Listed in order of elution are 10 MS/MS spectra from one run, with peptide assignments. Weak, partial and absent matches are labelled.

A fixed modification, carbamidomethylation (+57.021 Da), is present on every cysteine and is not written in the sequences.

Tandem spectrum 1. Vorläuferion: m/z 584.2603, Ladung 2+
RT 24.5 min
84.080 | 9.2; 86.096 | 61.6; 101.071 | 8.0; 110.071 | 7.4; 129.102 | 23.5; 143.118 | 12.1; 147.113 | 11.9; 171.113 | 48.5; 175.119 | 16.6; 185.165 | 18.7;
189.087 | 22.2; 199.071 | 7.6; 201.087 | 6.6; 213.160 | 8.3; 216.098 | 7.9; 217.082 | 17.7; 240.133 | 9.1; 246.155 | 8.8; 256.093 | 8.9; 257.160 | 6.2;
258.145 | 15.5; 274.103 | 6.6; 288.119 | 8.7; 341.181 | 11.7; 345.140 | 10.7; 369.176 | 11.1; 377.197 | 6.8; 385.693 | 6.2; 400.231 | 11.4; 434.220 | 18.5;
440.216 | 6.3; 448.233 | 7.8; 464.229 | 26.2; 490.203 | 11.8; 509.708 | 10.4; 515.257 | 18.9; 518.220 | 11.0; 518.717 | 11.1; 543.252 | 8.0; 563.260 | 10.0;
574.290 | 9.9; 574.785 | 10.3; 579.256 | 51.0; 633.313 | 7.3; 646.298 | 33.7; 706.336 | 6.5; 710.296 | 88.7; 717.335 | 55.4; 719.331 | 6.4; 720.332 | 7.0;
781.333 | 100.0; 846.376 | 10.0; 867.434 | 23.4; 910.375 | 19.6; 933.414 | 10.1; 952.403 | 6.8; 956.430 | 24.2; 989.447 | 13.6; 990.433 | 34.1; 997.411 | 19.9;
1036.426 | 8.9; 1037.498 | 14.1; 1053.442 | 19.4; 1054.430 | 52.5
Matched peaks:
imm L/I	86.096
a(2)	143.118
b(2)	171.113
y(1)	175.119
SQ[Deamidated]-CO internal	189.087
SQ[Deamidated]-H2O internal	199.071
Q[Deamidated]A internal	201.087
SQ[Deamidated] internal	217.082
b(3)-H2O	240.133
y(2)	246.155
GSQ[Deamidated]-H2O internal	256.093
b(3)	258.145
GSQ[Deamidated] internal	274.103
SQ[Deamidated]A internal	288.119
GSQ[Deamidated]A internal	345.140
b(4)-H2O	369.176
y(4)-CH4SO	400.231
b(5)-H2O	440.216
y(4)	464.229
y(9)-H2O(2+)	490.203
y(5)-CH4SO	515.257
y(10)-H2O(2+)	518.717
y(5)	579.256
y(6)-CH4SO	646.298
y(6)	710.296
y(7)-CH4SO	717.335
y(7)	781.333
y(8)-CH4SO	846.376
y(8)	910.375
y(9)-CH4SO	933.414
y(10)-CH4SO	990.433
y(9)	997.411
y(10)-H2O	1036.426
y(10)	1054.430
Top candidate: IGSQ[Deamidated]AMDAM[Oxidation]AR
Confidence: 60%
Alternative assignments: IGSQ[Deamidated]AM[Oxidation]DAMAR, probability 40%

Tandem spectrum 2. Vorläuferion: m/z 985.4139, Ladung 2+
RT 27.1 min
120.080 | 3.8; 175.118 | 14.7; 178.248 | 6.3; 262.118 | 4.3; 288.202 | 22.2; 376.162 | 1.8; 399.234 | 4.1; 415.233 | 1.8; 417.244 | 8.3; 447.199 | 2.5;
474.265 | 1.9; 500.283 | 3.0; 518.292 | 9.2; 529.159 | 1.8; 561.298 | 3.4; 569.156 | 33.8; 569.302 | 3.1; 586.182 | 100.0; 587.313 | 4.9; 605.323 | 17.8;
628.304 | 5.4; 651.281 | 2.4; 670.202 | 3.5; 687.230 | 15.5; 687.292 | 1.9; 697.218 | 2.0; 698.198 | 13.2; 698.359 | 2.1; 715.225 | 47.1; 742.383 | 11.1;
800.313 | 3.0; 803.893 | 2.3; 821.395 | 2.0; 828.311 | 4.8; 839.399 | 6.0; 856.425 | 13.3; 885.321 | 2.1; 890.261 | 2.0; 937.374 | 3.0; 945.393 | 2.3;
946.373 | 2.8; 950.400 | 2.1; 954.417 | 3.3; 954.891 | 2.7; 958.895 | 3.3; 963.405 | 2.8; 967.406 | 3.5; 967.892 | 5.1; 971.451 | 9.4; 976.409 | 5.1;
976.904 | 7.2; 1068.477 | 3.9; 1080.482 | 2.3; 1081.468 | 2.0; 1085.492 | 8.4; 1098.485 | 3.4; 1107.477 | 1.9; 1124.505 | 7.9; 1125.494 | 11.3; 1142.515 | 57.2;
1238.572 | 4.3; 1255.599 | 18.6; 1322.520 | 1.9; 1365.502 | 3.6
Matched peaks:
imm F	120.080
y(1)	175.118
b(2)	262.118
y(2)	288.202
b(3)	376.162
y(3)-H2O	399.234
y(3)	417.244
b(4)	447.199
y(4)-H2O	500.283
y(4)	518.292
b(5)-NH3	569.156
b(5)	586.182
y(5)-H2O	587.313
y(5)	605.323
y(11)(2+)	628.304
a(6)	687.230
b(6)-H2O	697.218
b(6)-NH3	698.198
b(6)	715.225
y(6)	742.383
a(7)	800.313
b(7)	828.311
y(7)-NH3	839.399
y(7)	856.425
b(8)	885.321
y(8)-NH3	954.417
y(8)	971.451
parent-H2O(2+)	976.409
parent-NH3(2+)	976.904
y(9)-NH3	1068.477
y(9)	1085.492
y(10)-H2O	1124.505
y(10)-NH3	1125.494
y(10)	1142.515
y(11)-NH3	1238.572
y(11)	1255.599
b(12)	1365.502
Top candidate: FNNADELGNDNHSTEIR with an aluminium ion in place of three protons (+23.958 Da) (unlocalised)
Confidence: 90%
Alternative assignments: none

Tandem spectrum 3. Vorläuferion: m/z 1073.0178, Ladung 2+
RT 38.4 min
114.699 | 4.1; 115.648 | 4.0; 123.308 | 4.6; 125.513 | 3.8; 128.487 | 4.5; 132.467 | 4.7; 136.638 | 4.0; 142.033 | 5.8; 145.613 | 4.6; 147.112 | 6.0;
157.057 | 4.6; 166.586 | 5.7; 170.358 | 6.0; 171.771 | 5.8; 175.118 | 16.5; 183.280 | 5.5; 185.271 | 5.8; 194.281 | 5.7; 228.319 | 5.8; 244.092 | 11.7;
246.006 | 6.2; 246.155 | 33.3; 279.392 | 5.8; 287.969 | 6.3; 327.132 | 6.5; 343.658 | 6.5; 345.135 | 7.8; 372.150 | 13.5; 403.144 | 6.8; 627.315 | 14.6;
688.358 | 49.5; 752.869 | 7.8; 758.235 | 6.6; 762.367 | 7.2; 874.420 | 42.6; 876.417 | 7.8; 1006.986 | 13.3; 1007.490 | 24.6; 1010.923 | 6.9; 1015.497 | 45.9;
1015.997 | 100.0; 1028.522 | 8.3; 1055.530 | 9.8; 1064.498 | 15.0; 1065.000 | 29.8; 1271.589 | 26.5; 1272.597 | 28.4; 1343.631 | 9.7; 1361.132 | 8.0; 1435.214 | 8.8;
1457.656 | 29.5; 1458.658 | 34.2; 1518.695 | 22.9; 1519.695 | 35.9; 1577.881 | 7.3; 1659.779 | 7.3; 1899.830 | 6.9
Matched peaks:
y(1)	175.118
b(2)	244.092
y(2)	246.155
b(3)	372.150
TDAD internal	403.144
b(5)	627.315
y(6)	688.358
y(8)	874.420
y(18)-NH3(2+)	1006.986
y(18)-NH3(2+) 13C	1007.490
y(18)(2+)	1015.497
y(18)(2+) 13C	1015.997
b(9)	1055.530
parent-NH3(2+)	1064.498
parent-NH3(2+) 13C	1065.000
b(11)	1271.589
b(11) 13C	1272.597
b(13)	1457.656
b(13) 13C	1458.658
y(14)	1518.695
y(14) 13C	1519.695
Top candidate: DQQVRPSMITDADVE[Methyl]AEAR
Confidence: 45%
Alternative assignments: DQQVRPSMITDADVEAE[Methyl]AR, probability 45%

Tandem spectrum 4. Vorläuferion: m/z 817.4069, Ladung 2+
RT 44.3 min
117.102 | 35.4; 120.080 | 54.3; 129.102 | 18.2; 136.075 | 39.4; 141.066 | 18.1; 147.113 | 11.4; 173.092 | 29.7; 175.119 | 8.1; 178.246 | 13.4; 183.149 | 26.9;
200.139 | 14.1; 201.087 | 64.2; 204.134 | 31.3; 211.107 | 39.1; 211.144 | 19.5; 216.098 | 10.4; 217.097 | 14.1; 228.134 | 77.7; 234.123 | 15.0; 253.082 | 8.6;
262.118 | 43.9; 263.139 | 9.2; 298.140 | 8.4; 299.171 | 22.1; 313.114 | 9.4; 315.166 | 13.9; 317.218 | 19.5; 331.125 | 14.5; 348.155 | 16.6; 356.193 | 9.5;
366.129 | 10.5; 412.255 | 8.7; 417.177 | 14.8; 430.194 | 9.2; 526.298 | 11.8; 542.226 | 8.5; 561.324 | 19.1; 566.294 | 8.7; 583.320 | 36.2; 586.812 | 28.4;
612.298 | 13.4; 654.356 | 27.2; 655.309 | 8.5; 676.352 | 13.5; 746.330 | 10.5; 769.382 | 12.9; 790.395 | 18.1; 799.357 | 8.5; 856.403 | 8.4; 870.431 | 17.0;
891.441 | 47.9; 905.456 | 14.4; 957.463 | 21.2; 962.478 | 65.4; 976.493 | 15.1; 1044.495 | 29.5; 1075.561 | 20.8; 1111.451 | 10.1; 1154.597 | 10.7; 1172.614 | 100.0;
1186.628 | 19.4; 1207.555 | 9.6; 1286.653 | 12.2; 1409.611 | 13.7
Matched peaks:
imm F	120.080
y(1)-H2O	129.102
y(1)	147.113
a(2)	173.092
PL-CO internal	183.149
b(2)	201.087
y(2)	204.134
PL internal	211.144
TN internal	216.098
FN-CO internal	234.123
FN internal	262.118
TND-H2O internal	313.114
y(3)	317.218
TND internal	331.125
b(3)	348.155
b(5)-NH3	542.226
y(5)	561.324
y(11)(2+)	586.812
PLATND internal	612.298
b(6)-NH3	655.309
y(6)	676.352
y(7)	790.395
y(8)	891.441
y(9)	962.478
y(10)	1075.561
y(11)-H2O	1154.597
y(11)	1172.614
y(12)	1286.653
Top candidate: GE[Methyl]FNPLATNDTE[Methyl]LGK
Confidence: 85%
Alternative assignments: none
Mods: methylation on E2 and methylation on E12; Stretches of unproven order: G1-E2, T11-E12

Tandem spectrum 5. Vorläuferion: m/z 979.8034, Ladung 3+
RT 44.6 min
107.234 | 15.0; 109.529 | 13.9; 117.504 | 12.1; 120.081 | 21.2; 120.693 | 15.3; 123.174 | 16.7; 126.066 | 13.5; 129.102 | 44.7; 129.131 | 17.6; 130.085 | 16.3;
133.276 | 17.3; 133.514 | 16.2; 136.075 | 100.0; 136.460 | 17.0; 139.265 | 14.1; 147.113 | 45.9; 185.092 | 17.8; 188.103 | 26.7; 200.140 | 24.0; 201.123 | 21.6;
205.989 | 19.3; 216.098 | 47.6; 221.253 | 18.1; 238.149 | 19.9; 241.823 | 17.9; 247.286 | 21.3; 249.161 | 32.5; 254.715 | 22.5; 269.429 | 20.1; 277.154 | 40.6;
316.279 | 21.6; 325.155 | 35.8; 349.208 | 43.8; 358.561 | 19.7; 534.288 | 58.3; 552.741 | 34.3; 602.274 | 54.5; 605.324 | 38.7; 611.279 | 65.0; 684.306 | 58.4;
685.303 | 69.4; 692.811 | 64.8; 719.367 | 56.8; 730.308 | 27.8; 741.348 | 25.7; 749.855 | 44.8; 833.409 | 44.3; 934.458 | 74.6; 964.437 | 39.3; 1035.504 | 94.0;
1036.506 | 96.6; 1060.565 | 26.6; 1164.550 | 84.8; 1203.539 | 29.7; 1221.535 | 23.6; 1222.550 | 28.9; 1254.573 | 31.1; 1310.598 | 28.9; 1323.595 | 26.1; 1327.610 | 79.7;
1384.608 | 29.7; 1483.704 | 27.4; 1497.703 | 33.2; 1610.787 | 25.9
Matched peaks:
y(1)-H2O	129.102
y(1)-NH3	130.085
imm Y	136.075
y(1)	147.113
a(2)	188.103
TV internal	201.123
b(2)	216.098
YL-CO internal	249.161
YL internal	277.154
y(3)	349.208
y(5)	534.288
b(10)-H2O(2+)	552.741
b(11)-H2O(2+)	602.274
y(6)	605.324
b(11)(2+)	611.279
b(12)(2+)	692.811
y(7)	719.367
y(8)	833.409
y(9)	934.458
y(10)	1035.504
y(10) 13C	1036.506
y(11)	1164.550
b(11)-H2O	1203.539
b(22)-NH3(2+)	1222.550
y(12)	1327.610
b(12)	1384.608
b(13)	1497.703
b(14)	1610.787
Top candidate: NTADH[Oxidation]EVHTTVYLIYETTNNAGQTTK
Confidence: 35%
Alternative assignments: NTADHEVH[Oxidation]TTVYLIYETTNNAGQTTK, probability 35%

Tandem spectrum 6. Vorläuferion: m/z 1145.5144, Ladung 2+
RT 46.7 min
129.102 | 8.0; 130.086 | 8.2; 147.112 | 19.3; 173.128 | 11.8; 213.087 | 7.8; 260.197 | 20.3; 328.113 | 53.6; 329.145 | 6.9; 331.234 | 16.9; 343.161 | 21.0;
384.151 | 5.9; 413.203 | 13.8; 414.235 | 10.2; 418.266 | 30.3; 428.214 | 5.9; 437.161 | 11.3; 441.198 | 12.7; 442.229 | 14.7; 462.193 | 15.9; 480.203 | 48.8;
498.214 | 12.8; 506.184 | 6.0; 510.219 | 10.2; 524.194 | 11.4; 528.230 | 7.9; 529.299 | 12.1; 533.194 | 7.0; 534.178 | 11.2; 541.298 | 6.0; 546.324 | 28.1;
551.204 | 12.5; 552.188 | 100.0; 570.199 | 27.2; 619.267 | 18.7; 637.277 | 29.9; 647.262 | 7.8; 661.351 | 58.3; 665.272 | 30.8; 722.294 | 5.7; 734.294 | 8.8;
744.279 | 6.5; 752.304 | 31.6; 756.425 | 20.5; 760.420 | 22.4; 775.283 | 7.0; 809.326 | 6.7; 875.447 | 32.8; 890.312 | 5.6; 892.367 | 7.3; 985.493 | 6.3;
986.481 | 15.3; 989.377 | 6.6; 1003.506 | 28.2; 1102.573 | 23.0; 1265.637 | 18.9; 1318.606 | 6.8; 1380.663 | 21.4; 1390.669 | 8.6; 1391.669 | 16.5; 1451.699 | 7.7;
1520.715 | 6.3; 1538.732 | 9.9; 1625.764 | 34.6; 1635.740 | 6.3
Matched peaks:
y(1)-H2O	129.102
y(1)-NH3	130.086
y(1)	147.112
a(2)	173.128
PD internal	213.087
y(2)	260.197
y(3)	331.234
VQD internal	343.161
b(4)	413.203
y(4)	418.266
VQDV internal	442.229
a(5)	524.194
y(5)-NH3	529.299
b(5)-H2O	534.178
y(5)	546.324
b(5)	552.188
a(6)	637.277
b(6)-H2O	647.262
y(6)	661.351
b(6)	665.272
b(7)-H2O	734.294
b(7)	752.304
y(7)	760.420
y(8)	875.447
b(9)-H2O	892.367
y(9)-H2O	985.493
y(9)-NH3	986.481
y(9)	1003.506
y(10)	1102.573
y(11)	1265.637
y(12)	1380.663
y(13)	1451.699
y(14)-H2O	1520.715
y(14)	1538.732
y(15)	1625.764
Top candidate: SLPDDISSADYVQDVDQSALK + an aluminium ion in place of three protons (+23.958 Da) (site open)
Confidence: 90%
Alternative assignments: none

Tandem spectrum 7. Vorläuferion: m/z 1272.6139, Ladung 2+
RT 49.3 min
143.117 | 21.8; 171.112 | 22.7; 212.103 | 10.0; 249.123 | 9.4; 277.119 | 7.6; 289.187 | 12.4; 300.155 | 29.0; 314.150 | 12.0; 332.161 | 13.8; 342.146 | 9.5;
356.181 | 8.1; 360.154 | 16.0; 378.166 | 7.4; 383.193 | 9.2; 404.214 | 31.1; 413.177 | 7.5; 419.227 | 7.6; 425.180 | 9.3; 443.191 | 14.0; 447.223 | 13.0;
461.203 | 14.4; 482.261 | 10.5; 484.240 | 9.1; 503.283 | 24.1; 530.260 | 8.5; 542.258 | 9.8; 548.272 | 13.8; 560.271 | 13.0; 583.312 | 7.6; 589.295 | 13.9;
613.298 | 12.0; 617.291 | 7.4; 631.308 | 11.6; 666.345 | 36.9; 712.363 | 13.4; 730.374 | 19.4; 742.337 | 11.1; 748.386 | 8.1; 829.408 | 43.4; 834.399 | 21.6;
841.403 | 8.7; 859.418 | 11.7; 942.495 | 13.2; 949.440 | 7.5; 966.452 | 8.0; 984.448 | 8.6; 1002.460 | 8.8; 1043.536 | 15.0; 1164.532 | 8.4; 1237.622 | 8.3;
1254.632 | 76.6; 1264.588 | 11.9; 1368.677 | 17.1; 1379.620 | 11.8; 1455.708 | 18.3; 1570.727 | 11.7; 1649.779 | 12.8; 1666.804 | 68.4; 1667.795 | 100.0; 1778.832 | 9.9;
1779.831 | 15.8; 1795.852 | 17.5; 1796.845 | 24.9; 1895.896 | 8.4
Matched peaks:
a(2)	143.117
b(2)	171.112
NP internal	212.103
FT internal	249.123
EF internal	277.119
y(3)	289.187
b(3)	300.155
EFT-H2O internal	360.154
EFT internal	378.166
y(4)	404.214
SNPN internal	413.177
a(4)	419.227
b(4)	447.223
y(5)	503.283
b(5)-H2O	530.260
b(5)	548.272
PNTLY internal	589.295
b(6)-H2O	631.308
y(6)	666.345
b(7)-H2O	730.374
b(7)	748.386
y(7)	829.408
y(15)(2+)	834.399
b(8)-H2O	859.418
y(8)	942.495
y(9)	1043.536
y(11)	1254.632
y(12)	1368.677
y(13)	1455.708
y(14)	1570.727
y(15)-H2O	1649.779
y(15)	1667.795
y(16)-H2O	1778.832
y(16)-H2O 13C	1779.831
y(16)	1796.845
y(17)	1895.896
Top candidate: GIEFTTVEPN[Deamidated]SNPNTLYYVDAAK
Confidence: 98%
Alternative assignments: none
Mods: deamidation on N10; Stretches of unproven order: G1-I2, P13-N14, A21-K23

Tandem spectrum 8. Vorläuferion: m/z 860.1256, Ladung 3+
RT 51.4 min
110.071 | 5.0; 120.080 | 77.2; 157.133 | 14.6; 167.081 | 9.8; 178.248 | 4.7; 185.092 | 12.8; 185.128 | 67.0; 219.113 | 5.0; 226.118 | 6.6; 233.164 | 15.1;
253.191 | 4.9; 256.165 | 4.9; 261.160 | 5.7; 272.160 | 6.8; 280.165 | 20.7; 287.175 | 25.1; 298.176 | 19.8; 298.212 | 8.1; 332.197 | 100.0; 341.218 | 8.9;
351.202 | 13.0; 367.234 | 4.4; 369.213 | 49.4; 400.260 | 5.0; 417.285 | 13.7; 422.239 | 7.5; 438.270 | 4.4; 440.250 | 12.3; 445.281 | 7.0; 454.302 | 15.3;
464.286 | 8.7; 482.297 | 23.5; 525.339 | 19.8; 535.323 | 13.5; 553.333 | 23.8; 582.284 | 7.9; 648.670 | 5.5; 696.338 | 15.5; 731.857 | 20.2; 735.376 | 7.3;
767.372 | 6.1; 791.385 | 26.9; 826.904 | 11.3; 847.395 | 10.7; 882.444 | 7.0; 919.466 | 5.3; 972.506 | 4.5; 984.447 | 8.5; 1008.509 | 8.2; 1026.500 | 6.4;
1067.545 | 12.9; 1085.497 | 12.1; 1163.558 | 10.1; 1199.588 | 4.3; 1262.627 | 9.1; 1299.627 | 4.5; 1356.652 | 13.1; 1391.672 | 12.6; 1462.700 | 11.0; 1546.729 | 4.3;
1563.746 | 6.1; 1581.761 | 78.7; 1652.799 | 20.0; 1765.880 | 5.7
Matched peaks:
imm H	110.071
imm F	120.080
a(2)	157.133
PS-H2O internal	167.081
PS internal	185.092
b(2)	185.128
AF internal	219.113
PQ internal	226.118
FL-CO internal	233.164
ALA internal	256.165
FL internal	261.160
SLA internal	272.160
LPS-H2O internal	280.165
LPS internal	298.176
LAL internal	298.212
b(3)	332.197
PSLA internal	369.213
a(4)	417.285
b(4)	445.281
PSLAL internal	482.297
PSLALA internal	553.333
y(15)(2+)	791.385
y(16)(2+)	826.904
y(8)	847.395
y(9)	984.447
y(21)(2+)	1067.545
y(10)	1085.497
y(12)	1299.627
y(13)	1356.652
y(15)-H2O	1563.746
y(15)	1581.761
y(16)	1652.799
y(17)	1765.880
Top candidate: LAFLPSLALAPQGTITHFGSHVEAT
Confidence: 90%
Alternative assignments: none
Mods: none; Stretches of unproven order: L1-A2, P5-A8, P11-Q12, T14-I15, F18-T25

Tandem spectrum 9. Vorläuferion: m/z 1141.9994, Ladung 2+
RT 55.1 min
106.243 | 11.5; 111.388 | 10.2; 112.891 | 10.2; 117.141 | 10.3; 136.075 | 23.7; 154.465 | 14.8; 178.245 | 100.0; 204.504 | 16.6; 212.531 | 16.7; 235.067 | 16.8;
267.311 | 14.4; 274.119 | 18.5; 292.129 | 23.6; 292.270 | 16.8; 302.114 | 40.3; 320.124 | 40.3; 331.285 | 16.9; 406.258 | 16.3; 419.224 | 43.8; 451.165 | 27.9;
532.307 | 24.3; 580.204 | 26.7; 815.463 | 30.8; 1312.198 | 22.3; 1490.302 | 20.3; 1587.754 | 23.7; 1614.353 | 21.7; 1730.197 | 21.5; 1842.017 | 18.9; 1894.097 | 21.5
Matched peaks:
imm Y	136.075
a(2)	292.129
b(2)-H2O	302.114
b(2)	320.124
y(5)	419.224
b(3)	451.165
y(6)	532.307
b(4)	580.204
Top candidate: [Acetyl]-NYMEYTWDGSTLTM[Oxidation]LGAGSK
Confidence: 25%
Alternative assignments: [Acetyl]-NYMEYTW[Oxidation]DGSTLTMLGAGSK, probability 15%

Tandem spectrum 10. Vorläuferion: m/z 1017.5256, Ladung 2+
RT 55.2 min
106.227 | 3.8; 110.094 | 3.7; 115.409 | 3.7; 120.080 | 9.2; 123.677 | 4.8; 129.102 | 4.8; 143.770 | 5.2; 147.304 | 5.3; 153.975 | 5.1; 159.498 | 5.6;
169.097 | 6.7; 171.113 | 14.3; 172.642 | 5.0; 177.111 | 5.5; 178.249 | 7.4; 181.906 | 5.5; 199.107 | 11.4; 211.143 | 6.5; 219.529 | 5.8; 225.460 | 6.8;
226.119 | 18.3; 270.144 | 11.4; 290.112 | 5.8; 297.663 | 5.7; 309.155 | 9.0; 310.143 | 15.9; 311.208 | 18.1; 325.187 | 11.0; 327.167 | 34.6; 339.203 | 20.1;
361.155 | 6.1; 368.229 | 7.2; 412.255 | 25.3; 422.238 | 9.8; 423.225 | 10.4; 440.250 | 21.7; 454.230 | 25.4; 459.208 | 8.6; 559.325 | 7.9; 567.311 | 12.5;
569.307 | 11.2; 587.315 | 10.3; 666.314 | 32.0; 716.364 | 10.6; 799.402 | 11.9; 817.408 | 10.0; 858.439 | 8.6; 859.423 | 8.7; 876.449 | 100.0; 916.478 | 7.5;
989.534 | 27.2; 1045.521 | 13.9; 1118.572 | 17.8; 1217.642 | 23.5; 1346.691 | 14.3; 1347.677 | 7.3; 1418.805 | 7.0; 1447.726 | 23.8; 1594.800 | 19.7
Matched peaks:
imm F	120.080
y(1)-H2O	129.102
PA internal	169.097
a(2)	171.113
b(2)	199.107
LP internal	211.143
PAG internal	226.119
b(3)	270.144
b(4)-H2O	309.155
y(2)	310.143
PIN internal	325.187
b(4)	327.167
PAGL internal	339.203
a(5)	412.255
b(5)-H2O	422.238
y(3)	423.225
b(5)	440.250
PINE internal	454.230
TEVE internal	459.208
a(6)	559.325
PINEI internal	567.311
b(6)-H2O	569.307
b(6)	587.315
y(5)	666.314
b(8)-H2O	799.402
b(8)	817.408
y(7)-H2O	858.439
y(7)-NH3	859.423
y(7)	876.449
b(9)	916.478
y(8)	989.534
b(10)	1045.521
y(9)	1118.572
y(10)	1217.642
y(11)	1346.691
y(12)	1447.726
y(13)	1594.800
Top candidate: TPAGLFTEVELPINEIM[Dioxidation]K
Confidence: 90%
Alternative assignments: none
Mods: dioxidation on M17; Stretches of unproven order: T1-P2, P12-I13, N14-E15, M17-K18

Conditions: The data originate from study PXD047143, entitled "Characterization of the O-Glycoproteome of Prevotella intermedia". Sample origin: Prevotella intermedia ATCC 25611 = DSM 20706. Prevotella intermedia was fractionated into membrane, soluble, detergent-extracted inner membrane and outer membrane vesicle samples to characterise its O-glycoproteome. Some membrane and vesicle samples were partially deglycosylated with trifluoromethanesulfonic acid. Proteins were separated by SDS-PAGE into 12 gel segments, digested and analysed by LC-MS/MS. Sample conditions: strain: ATCC 25611. Digestion protease: trypsin. Note that the instrument was Orbitrap Fusion Lumos.